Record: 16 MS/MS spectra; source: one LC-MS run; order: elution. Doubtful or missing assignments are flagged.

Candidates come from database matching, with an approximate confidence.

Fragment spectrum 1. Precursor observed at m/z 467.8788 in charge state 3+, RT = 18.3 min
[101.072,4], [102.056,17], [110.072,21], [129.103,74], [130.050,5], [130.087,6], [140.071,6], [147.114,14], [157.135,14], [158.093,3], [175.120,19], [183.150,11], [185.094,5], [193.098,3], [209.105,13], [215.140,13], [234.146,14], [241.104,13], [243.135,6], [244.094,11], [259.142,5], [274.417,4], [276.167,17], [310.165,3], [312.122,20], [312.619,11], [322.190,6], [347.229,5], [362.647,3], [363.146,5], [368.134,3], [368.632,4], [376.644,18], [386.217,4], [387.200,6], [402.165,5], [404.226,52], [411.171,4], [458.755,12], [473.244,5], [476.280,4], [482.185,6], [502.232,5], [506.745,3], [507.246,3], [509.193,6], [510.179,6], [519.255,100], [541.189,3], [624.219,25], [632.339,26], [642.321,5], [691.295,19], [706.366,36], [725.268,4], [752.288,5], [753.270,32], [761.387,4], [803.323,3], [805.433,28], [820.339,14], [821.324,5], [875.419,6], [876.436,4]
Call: QTC(cam)HNELN(deam)QTR
Posterior probability: 0.99
Elemental formula: C54H88N20O22S
Calculated mass: 1400.6103 Da
Stretches of unproven order: Q1-C3
Fragment assignments:
175.120,y1
276.167,y2
404.226,y3
519.255,y4
632.339,y5
761.387,y6
875.419,y7
506.745,y8²⁺
158.093,y1-NH3
259.142,y2-NH3
386.217,y3-H2O
387.200,y3-NH3
502.232,y4-NH3
509.193,b4-H2O
510.179,b4-NH3
624.219,b5-NH3
312.122,b5-H2O²⁺
752.288,b6-H2O
753.270,b6-NH3
376.644,b6-H2O²⁺
101.072,a1
215.140,internal EL-CO
243.135,internal EL
244.094,internal NE
102.056,imm E
110.072,imm H
507.246,y8²⁺ isotope

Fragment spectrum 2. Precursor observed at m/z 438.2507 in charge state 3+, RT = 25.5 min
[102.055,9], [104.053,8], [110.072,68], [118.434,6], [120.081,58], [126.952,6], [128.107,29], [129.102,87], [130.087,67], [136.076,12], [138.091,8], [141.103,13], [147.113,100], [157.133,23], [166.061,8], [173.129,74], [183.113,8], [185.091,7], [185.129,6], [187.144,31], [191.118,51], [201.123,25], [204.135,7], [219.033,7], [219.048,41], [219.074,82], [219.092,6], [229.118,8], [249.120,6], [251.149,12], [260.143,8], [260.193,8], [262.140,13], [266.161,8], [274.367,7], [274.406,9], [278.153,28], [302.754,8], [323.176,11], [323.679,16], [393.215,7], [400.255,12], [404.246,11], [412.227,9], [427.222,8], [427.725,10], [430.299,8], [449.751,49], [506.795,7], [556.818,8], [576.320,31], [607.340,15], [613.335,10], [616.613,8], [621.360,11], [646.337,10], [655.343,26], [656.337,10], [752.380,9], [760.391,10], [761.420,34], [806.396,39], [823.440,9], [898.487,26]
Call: VTTIHK(cam)ANIMK
Posterior probability: 0.50
Runners-up: VTTIH(cam)KANIMK (0.25)
Fragment assignments for the first candidate:
147.113,y1
278.153,y2
576.320,y5
898.487,y7
449.751,y7²⁺
556.818,y9²⁺
607.340,y10²⁺
201.123,b2
129.102,y1-H2O
130.087,y1-NH3
260.143,y2-H2O
183.113,b2-H2O
173.129,a2
104.053,imm M
110.072,imm H

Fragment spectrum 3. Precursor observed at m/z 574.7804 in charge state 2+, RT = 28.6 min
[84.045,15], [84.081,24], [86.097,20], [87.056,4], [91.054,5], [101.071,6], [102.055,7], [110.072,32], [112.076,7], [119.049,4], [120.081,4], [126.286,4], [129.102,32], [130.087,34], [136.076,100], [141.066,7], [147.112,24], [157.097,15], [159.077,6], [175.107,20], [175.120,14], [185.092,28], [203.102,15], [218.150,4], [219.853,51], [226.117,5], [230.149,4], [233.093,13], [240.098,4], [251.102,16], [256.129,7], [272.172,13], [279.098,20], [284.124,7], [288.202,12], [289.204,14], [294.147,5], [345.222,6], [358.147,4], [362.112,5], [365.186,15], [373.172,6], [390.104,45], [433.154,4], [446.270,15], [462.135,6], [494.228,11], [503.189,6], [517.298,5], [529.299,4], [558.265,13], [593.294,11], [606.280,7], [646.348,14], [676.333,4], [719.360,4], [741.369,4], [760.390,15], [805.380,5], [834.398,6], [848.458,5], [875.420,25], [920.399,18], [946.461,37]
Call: TTADNAETGLR
Posterior probability: 0.99
Elemental formula: C45H77N15O20
Calculated mass: 1147.5469 Da
Cleavage: one end was not made by the enzyme
Stretches of unproven order: A6-E7
Fragment assignments:
175.120,y1
288.202,y2
345.222,y3
446.270,y4
646.348,y6
760.390,y7
875.420,y8
946.461,y9
203.102,b2
185.092,b2-H2O
256.129,b3-H2O
175.107,a2
84.045,imm E-H2O
86.097,imm L/I
87.056,imm N
102.055,imm E

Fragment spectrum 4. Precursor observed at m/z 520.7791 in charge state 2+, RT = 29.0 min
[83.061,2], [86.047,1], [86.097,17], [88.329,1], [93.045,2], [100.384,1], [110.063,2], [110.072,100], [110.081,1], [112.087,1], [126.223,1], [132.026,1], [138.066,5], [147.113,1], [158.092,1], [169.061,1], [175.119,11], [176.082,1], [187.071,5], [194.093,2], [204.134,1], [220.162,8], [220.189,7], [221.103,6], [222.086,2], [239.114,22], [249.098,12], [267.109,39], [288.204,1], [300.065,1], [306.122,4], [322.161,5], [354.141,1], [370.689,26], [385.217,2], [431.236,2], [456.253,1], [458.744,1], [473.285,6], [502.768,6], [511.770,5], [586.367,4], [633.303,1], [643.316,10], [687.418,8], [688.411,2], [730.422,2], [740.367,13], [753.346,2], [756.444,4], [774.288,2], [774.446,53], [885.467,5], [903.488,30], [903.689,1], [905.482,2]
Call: HESTLANLR
Posterior probability: 0.99
Elemental formula: C43H73N15O15
Calculated mass: 1039.5411 Da
Cleavage: one end was not made by the enzyme
Stretches of unproven order: A6-N7
Fragment assignments:
175.119,y1
288.204,y2
473.285,y4
586.367,y5
687.418,y6
774.446,y7
903.488,y8
267.109,b2
354.141,b3
753.346,b7
158.092,y1-NH3
385.217,y3-NH3
456.253,y4-NH3
756.444,y7-H2O
249.098,b2-H2O
239.114,a2
511.770,prec-H2O²⁺
86.097,imm L/I
110.072,imm H
112.087,imm R-NH3

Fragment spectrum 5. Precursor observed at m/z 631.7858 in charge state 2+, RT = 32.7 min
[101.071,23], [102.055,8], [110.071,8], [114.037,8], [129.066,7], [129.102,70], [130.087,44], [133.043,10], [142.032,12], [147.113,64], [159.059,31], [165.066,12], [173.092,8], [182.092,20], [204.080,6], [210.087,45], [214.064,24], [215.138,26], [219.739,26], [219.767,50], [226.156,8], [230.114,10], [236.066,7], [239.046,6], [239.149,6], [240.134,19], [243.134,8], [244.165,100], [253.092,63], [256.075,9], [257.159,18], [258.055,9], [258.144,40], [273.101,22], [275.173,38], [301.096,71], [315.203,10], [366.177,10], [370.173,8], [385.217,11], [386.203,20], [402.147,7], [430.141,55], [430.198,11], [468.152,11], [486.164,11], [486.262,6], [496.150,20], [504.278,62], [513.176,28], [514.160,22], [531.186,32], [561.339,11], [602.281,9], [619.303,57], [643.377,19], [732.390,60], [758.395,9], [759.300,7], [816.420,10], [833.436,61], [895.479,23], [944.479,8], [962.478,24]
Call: (+26)-C(cam)NETLDTQQK
Posterior probability: 0.90
Calculated mass: 1261.5609 Da
Stretches of unproven order: C1-N2, T7-Q8
Fragment assignments:
147.113,y1
275.173,y2
504.278,y4
619.303,y5
732.390,y6
833.436,y7
962.478,y8
301.096,b2
430.141,b3
531.186,b4
759.300,b6
129.102,y1-H2O
130.087,y1-NH3
257.159,y2-H2O
258.144,y2-NH3
385.217,y3-H2O
386.203,y3-NH3
486.262,y4-H2O
602.281,y5-NH3
816.420,y7-NH3
944.479,y8-H2O
513.176,b4-H2O
514.160,b4-NH3
159.059,a1
273.101,a2
402.147,a3
215.138,internal TL
230.114,internal TQ
101.071,imm Q
102.055,imm E
133.043,imm C(cam)

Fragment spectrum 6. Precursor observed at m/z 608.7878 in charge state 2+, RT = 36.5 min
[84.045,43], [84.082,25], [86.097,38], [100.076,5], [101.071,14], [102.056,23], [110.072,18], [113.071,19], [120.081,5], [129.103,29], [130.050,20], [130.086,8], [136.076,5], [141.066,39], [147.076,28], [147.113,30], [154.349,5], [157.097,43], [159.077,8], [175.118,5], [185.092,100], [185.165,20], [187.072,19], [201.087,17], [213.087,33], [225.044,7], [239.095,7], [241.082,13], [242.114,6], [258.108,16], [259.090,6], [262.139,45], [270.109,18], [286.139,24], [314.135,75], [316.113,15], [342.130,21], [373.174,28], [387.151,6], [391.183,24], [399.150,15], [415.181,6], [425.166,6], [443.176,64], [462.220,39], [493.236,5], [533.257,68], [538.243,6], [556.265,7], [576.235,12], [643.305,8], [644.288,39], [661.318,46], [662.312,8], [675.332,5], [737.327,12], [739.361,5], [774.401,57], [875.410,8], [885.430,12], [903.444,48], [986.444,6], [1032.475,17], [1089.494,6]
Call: (+26)-TGEELQAAEDK
Posterior probability: 0.85
Calculated mass: 1215.5619 Da
Stretches of unproven order: T1-G2
Fragment assignments:
147.113,y1
262.139,y2
391.183,y3
462.220,y4
533.257,y5
661.318,y6
774.401,y7
903.444,y8
1032.475,y9
185.092,b2
314.135,b3
443.176,b4
556.265,b5
129.103,y1-H2O
130.086,y1-NH3
373.174,y3-H2O
643.305,y6-H2O
644.288,y6-NH3
885.430,y8-H2O
425.166,b4-H2O
100.076,a1
157.097,a2
286.139,a3
415.181,a4
159.077,internal GE-CO
187.072,internal GE
201.087,internal AE
241.082,internal EE-H2O
259.090,internal EE
316.113,internal GEE
387.151,internal AAED
84.045,imm E-H2O
84.082,imm K-NH3
86.097,imm L/I
101.071,imm Q
102.056,imm E

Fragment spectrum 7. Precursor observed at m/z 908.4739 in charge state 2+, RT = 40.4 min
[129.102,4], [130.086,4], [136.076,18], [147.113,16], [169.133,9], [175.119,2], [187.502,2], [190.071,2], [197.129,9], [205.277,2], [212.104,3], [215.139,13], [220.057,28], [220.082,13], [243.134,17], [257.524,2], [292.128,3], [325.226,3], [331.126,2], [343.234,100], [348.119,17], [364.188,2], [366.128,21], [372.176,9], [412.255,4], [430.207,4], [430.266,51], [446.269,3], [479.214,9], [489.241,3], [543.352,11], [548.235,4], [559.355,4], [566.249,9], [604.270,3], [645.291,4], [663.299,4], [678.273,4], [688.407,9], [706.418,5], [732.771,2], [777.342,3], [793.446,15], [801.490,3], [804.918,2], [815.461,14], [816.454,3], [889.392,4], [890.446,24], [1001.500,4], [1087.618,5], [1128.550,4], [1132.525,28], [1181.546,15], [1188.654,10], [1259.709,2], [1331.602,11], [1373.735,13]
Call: LEEAGGATSAQIELNK(cam)K
Posterior probability: 0.75
Fragment assignments:
147.113,y1
446.269,y3
559.355,y4
688.407,y5
801.490,y6
1087.618,y9
1188.654,y10
1259.709,y11
1373.735,y13
243.134,b2
372.176,b3
1128.550,b12
129.102,y1-H2O
130.086,y1-NH3
215.139,a2

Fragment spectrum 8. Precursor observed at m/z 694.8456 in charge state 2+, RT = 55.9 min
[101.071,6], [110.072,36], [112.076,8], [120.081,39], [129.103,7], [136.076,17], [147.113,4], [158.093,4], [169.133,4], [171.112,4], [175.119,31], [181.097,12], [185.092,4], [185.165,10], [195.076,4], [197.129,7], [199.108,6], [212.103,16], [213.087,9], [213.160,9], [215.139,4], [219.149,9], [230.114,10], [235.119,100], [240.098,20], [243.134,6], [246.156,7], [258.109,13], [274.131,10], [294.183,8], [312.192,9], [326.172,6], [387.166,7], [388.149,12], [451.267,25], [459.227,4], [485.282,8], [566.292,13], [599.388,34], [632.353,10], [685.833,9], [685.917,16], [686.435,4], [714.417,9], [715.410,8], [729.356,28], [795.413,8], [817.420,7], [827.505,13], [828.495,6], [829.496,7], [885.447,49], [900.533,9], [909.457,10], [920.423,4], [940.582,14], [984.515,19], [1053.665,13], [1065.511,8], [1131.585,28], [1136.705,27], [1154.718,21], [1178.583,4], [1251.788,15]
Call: QEFVK(fo)YDYLR
Posterior probability: 0.90
Elemental formula: C65H93N15O19
Calculated mass: 1387.6772 Da
Stretches of unproven order: Q1-E2, Y8-L9
Fragment assignments:
175.119,y1
451.267,y3
566.292,y4
729.356,y5
885.447,y6
984.515,y7
1131.585,y8
258.109,b2
158.093,y1-NH3
240.098,b2-H2O
387.166,b3-H2O
388.149,b3-NH3
920.423,b7-H2O
101.071,a1
230.114,a2
120.081,imm F
136.076,imm Y

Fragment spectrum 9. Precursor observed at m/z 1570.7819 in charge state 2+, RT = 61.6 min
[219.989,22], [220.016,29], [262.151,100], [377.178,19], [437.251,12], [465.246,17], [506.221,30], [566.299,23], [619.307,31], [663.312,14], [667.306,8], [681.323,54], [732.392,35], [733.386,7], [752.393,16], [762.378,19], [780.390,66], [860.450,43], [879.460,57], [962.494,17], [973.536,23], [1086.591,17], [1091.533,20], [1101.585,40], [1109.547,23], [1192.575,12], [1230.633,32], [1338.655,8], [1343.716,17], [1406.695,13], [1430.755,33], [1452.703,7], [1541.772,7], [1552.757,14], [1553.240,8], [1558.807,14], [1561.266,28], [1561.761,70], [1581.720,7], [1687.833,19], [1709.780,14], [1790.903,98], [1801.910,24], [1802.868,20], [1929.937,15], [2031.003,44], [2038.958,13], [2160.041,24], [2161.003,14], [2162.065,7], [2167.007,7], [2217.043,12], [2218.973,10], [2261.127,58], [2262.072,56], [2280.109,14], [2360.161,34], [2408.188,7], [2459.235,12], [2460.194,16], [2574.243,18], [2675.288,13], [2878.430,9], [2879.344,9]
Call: VIDHTDVVTETQNEQSLEQIQLLEDSR isolated at M+1
Posterior probability: 0.99
Elemental formula: C131H215N37O52
Calculated mass: 3138.5317 Da
Stretches of unproven order: V1-D3, S26-R27
Fragment assignments:
262.151,y2
377.178,y3
506.221,y4
619.307,y5
732.392,y6
860.450,y7
973.536,y8
1101.585,y9
1230.633,y10
1343.716,y11
1430.755,y12
1558.807,y13
1687.833,y14
1801.910,y15
1929.937,y16
2031.003,y17
2160.041,y18
2261.127,y19
2360.161,y20
2459.235,y21
2574.243,y22
2675.288,y23
1406.695,y24²⁺
465.246,b4
566.299,b5
681.323,b6
780.390,b7
879.460,b8
1109.547,b10
1338.655,b12
1452.703,b13
1581.720,b14
1709.780,b15
2038.958,b18
2167.007,b19
2280.109,b20
2408.188,b21
2878.430,b25
1541.772,y13-NH3
663.312,b6-H2O
762.378,b7-H2O
962.494,b9-H2O
1091.533,b10-H2O
1192.575,b11-H2O
2262.072,b20-H2O
437.251,a4
752.393,a7
1561.266,prec-H2O²⁺
1561.761,prec-NH3²⁺

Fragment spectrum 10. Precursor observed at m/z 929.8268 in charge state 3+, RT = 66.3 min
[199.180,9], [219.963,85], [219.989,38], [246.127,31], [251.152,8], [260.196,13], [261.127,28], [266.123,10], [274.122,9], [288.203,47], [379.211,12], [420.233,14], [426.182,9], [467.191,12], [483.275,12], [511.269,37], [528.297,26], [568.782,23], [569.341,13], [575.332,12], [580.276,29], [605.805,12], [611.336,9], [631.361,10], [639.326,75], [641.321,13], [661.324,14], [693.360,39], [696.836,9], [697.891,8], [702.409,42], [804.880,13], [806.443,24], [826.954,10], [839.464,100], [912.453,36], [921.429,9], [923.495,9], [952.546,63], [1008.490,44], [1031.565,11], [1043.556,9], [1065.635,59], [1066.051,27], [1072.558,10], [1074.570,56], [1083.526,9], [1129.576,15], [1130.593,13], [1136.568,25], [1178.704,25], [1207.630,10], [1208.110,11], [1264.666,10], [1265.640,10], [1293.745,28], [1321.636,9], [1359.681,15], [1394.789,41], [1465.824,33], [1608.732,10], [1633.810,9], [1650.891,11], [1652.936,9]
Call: IM(ox)IHQPSGGAQGQATDILIHAEEIIK isolated at M+1
Posterior probability: 0.99
Elemental formula: C121H200N34O39S
Calculated mass: 2785.4433 Da
Stretches of unproven order: I1-M2, I3-H4, P6-A10, G12-Q13, E22-I24, I25-K26
Fragment assignments:
260.196,y2
631.361,y5
702.409,y6
839.464,y7
420.233,y7²⁺
952.546,y8
1065.635,y9
1178.704,y10
1293.745,y11
1394.789,y12
697.891,y12²⁺
1465.824,y13
1650.891,y15
1074.570,y21²⁺
261.127,b2
511.269,b4
639.326,b5
1008.490,b10
1136.568,b11
568.782,b11²⁺
1321.636,b13
661.324,b13²⁺
696.836,b14²⁺
1608.732,b16
804.880,b16²⁺
1066.051,y21-NH3²⁺
1129.576,y22-H2O²⁺
575.332,b5-CH4SO
1072.558,b11-CH4SO
483.275,a4
611.336,a5
923.495,prec-H2O³⁺
251.152,internal IH
266.123,internal HQ
379.211,internal IHQ
467.191,internal HAEE

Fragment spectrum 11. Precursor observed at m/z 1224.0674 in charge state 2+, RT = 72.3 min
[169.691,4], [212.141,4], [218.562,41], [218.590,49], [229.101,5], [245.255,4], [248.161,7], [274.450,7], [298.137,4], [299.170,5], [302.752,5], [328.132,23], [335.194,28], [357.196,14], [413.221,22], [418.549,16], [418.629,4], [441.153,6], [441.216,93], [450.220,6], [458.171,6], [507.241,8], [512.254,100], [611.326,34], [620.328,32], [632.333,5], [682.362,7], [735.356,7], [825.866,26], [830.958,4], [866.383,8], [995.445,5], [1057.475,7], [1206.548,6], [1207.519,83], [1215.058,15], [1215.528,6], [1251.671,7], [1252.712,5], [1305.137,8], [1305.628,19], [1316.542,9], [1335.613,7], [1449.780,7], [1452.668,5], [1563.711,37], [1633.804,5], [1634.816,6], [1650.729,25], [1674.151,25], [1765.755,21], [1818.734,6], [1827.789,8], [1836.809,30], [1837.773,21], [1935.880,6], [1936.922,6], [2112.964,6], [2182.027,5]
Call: C(pyrocam)LALAVADSPMKPDEMDLGDSTK
Posterior probability: 0.70
Fragment assignments:
248.161,y2
335.194,y3
450.220,y4
507.241,y5
620.328,y6
735.356,y7
866.383,y8
995.445,y9
1207.519,y11
1335.613,y12
1563.711,y14
1650.729,y15
825.866,y15²⁺
1765.755,y16
1836.809,y17
1935.880,y18
328.132,b3
441.216,b4
512.254,b5
611.326,b6
682.362,b7
1452.668,b14
1827.789,b17
2112.964,b20
229.101,a2
413.221,a4
1215.058,prec-H2O²⁺
1215.528,prec-NH3²⁺
357.196,internal PMK

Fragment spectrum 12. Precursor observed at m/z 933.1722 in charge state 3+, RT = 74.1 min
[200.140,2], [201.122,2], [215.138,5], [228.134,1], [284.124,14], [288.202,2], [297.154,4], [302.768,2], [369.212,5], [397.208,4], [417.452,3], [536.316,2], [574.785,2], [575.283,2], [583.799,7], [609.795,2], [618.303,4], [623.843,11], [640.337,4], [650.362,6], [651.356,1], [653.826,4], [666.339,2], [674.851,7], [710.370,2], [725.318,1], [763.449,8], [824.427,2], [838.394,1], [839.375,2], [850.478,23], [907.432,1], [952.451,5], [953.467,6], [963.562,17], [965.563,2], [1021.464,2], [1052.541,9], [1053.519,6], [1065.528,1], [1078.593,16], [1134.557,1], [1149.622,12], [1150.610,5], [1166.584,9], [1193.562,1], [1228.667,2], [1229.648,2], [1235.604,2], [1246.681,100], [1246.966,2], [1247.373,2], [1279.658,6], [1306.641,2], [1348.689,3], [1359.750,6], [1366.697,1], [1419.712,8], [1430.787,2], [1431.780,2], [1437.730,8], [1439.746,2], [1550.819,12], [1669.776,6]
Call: ITINGTSHEVNLSALPADISLNTFIR isolated at M+1
Posterior probability: 0.99
Elemental formula: C123H202N34O40
Calculated mass: 2795.4818 Da
Stretches of unproven order: I1-T2, I3-H8, T23-F24, I25-R26
Fragment assignments:
288.202,y2
536.316,y4
650.362,y5
763.449,y6
850.478,y7
963.562,y8
1078.593,y9
1149.622,y10
1246.681,y11
623.843,y11²⁺
1359.750,y12
1430.787,y13
215.138,b2
824.427,b8
953.467,b9
1052.541,b10
1166.584,b11
583.799,b11²⁺
1279.658,b12
640.337,b12²⁺
1366.697,b13
1437.730,b14
1550.819,b15
1228.667,y11-H2O
1229.648,y11-NH3
574.785,b11-H2O²⁺
575.283,b11-NH3²⁺
1348.689,b13-H2O
674.851,b13-H2O²⁺
1419.712,b14-H2O
710.370,b14-H2O²⁺
200.140,internal IN-CO
201.122,internal LS
228.134,internal IN
284.124,internal PAD
369.212,internal SALP
397.208,internal LPAD
1431.780,y13 isotope

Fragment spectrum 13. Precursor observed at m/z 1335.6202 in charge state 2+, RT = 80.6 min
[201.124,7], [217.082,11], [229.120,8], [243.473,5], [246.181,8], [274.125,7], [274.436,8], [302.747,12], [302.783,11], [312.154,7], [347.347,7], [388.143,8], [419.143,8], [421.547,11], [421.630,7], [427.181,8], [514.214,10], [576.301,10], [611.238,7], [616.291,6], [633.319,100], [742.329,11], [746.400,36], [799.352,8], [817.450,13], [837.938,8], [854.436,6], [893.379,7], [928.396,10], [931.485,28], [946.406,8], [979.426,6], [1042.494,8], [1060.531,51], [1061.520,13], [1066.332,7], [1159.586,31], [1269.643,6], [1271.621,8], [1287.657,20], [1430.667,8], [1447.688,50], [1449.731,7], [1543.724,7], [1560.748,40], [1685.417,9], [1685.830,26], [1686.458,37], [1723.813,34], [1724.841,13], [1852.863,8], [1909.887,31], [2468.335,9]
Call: EVTDSDLGEYLC(cam)QVENAIGSNEVK isolated at M+1
Posterior probability: 0.99
Elemental formula: C111H177N29O45S
Calculated mass: 2668.2174 Da
Stretches of unproven order: E1-V2, T3-L7, S20-E22, V23-K24
Fragment assignments:
246.181,y2
576.301,y5
633.319,y6
746.400,y7
817.450,y8
931.485,y9
1060.531,y10
1159.586,y11
1287.657,y12
1447.688,y13
1560.748,y14
1723.813,y15
1852.863,y16
1909.887,y17
229.120,b2
946.406,b9
616.291,y6-NH3
1269.643,y12-H2O
1430.667,y13-NH3
1543.724,y14-NH3
312.154,b3-H2O
427.181,b4-H2O
514.214,b5-H2O
742.329,b7-H2O
799.352,b8-H2O
928.396,b9-H2O
201.124,a2
217.082,internal TD
388.143,internal GSNE
419.143,internal TDSD

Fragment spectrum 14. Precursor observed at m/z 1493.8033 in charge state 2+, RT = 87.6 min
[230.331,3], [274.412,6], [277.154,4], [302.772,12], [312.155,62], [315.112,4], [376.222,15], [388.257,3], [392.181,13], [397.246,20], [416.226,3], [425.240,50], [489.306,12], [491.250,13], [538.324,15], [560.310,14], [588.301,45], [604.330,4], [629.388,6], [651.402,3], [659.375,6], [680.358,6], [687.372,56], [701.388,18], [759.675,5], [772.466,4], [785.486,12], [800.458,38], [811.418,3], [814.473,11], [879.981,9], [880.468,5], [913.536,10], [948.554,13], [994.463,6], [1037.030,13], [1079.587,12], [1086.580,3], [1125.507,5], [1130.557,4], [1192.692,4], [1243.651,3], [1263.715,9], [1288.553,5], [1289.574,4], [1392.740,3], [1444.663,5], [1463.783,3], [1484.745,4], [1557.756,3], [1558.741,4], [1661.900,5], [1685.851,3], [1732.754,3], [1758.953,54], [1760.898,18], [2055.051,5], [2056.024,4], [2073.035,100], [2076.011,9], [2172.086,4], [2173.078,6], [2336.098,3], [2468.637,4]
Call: IIPVDIYVPGC(cam)PPTAEALMYGVLQLQK isolated at M+1
Posterior probability: 0.99
Elemental formula: C138H221N31O38S2
Calculated mass: 2984.5755 Da
Stretches of unproven order: I1-D5, P9-C11, P13-T14, G21-V22, L23-Q24, L25-K27
Fragment assignments:
388.257,y3
629.388,y5
785.486,y7
948.554,y8
1079.587,y9
1192.692,y10
1263.715,y11
1392.740,y12
1463.783,y13
1661.900,y15
1758.953,y16
879.981,y16²⁺
2073.035,y19
1037.030,y19²⁺
2172.086,y20
1086.580,y20²⁺
538.324,b5
651.402,b6
814.473,b7
913.536,b8
2055.051,y19-H2O
2056.024,y19-NH3
312.155,internal PVD
315.112,internal PGC(cam)
376.222,internal IYV
392.181,internal DIY
425.240,internal IPVD
491.250,internal VDIY
588.301,internal PVDIY
687.372,internal PVDIYV
2173.078,y20 isotope

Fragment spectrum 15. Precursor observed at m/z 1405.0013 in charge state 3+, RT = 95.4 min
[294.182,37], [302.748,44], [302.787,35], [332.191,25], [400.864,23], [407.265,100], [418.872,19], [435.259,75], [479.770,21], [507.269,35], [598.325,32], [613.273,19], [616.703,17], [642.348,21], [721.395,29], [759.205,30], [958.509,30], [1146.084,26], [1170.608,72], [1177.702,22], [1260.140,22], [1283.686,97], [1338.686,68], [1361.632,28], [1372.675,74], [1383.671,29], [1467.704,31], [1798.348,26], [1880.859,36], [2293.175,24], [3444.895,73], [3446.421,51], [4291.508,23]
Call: EPIIYDGDLM(ox)DEEGVLDFLTSLEAMDLPDRIEEVNAK isolated at M+2
Posterior probability: 0.60
Fragment assignments:
332.191,y3
479.770,y8²⁺
1170.608,y10
1283.686,y11
642.348,y11²⁺
1146.084,y20²⁺
1260.140,y22²⁺
1798.348,y32²⁺
435.259,b4-H2O
598.325,b5-H2O

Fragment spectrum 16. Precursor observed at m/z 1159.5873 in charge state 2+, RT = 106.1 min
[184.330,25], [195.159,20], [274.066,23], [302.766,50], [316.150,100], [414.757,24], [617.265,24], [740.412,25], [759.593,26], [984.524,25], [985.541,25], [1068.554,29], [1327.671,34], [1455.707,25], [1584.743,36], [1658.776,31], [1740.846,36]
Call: SDLLFGVEQEVDMIFASFIR isolated at M+2
Posterior probability: 0.90
Elemental formula: C106H162N24O32S
Calculated mass: 2315.1508 Da
Stretches of unproven order: S1-L3, L4-F5, G6-V7, E10-D12, M13-I14, F15-R20
Fragment assignments:
740.412,y6
984.524,y8
1327.671,y11
1455.707,y12
1584.743,y13
1740.846,y15
316.150,b3

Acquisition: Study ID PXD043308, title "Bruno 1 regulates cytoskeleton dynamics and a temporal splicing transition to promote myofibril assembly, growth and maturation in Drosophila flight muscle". The material is from Drosophila melanogaster. The study examines how the CELF family RNA-binding protein Bruno 1 (Bru1) controls myofibril assembly, growth and maturation and a developmental splicing transition in Drosophila indirect flight muscle. Whole-proteome label-free mass spectrometry compared control (w1118) and bru1 mutant (bru1M2) flight muscle at 72 h after puparium formation and in 1-day adults, with 4 biological replicates per genotype, alongside mRNA-Seq. Sample conditions: material: flight muscle. Digestion protease: trypsin. Mass spectrometer Q Exactive HF, fragmentation HCD.